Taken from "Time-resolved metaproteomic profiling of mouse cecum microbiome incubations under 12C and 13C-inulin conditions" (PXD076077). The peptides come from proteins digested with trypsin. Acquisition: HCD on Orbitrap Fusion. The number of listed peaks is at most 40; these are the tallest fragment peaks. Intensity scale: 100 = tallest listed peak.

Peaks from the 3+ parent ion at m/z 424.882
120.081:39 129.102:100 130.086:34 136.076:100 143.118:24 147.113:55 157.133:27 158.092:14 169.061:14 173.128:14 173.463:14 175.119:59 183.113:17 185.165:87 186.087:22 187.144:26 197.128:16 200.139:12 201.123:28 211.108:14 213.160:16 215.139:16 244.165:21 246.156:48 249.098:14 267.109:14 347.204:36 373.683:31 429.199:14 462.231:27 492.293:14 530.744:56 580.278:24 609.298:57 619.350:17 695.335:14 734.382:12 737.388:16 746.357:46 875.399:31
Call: IVGQEHFDTAR (firm, 99%)
Modifications: none; Formula: C55H85N17O18; Calculated monoisotopic mass: 1271.6258 Da; Backbone bonds with an ion: 9 of 10; Stretches of unproven order: G3-Q4
Interpreted peaks:
  120.081 Imm-F
  158.092 y1-NH3
  175.119 y1
  185.165 a2
  186.087 int(GQ)
  213.160 b2
  246.156 y2
  249.098 int(EH-H2O)
  267.109 int(EH)
  347.204 y3
  373.683 y6++
  429.199 y7-H2O++
  462.231 y4
  530.744 y9++
  580.278 y10++
  609.298 y5
  746.357 y6
  875.399 y7